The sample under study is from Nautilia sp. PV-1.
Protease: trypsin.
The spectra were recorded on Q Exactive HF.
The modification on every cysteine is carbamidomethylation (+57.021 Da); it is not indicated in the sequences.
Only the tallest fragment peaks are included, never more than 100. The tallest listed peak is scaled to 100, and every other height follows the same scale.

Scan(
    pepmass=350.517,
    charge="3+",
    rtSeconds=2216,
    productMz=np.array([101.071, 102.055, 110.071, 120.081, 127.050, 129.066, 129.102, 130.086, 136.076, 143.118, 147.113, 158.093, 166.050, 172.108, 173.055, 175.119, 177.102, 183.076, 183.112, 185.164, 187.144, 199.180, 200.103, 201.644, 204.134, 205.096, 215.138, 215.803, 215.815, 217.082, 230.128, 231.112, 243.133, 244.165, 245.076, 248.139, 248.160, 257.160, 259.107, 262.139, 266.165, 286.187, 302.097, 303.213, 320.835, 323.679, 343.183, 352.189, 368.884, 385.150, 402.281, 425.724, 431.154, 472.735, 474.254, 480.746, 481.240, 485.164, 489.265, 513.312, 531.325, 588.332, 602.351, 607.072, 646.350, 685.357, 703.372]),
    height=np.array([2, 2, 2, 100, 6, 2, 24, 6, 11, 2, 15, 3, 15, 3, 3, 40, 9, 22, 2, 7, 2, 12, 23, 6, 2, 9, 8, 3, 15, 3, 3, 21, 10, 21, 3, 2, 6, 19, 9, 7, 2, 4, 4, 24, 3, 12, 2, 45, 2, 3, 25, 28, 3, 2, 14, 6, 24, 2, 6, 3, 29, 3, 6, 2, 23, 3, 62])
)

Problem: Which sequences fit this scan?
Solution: AQFGDEVKR - 0.99

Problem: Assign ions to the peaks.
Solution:
120.081	imm. F
703.372	y6
352.189	y6²⁺
175.119	y1
531.325	y4
425.724	y7²⁺
402.281	y3
481.240	y8-NH3²⁺
303.213	y2
646.350	y5
200.103	b2
183.076	b2-NH3
257.160	y4-H2O²⁺
323.679	y5²⁺
205.096	int. FG
177.102	int. FG-CO
480.746	y8-H2O²⁺
201.644	y3²⁺
286.187	y2-NH3
302.097	int. GDE
173.055	int. GD
245.076	int. DE
217.082	int. DE-CO
172.108	a2
685.357	y6-H2O
158.093	y1-NH3
513.312	y4-H2O
102.055	imm. E
266.165	y4²⁺
343.183	y6-H2O²⁺
101.071	imm. Q

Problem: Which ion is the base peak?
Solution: m/z 120.081 is assigned as imm. F, that is, the immonium ion of phenylalanine.

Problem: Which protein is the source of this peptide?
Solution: Glutamyl-tRNA(Gln) amidotransferase subunit A (gatA, B9L901, Nautilia profundicola), residues 320 to 328.

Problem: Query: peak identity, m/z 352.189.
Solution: The ion y6²⁺ gives the peak at m/z 352.189; it corresponds to the last 6 residues (GDEVKR), charge 2+.

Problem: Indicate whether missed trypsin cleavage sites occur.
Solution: 1 found, after K8.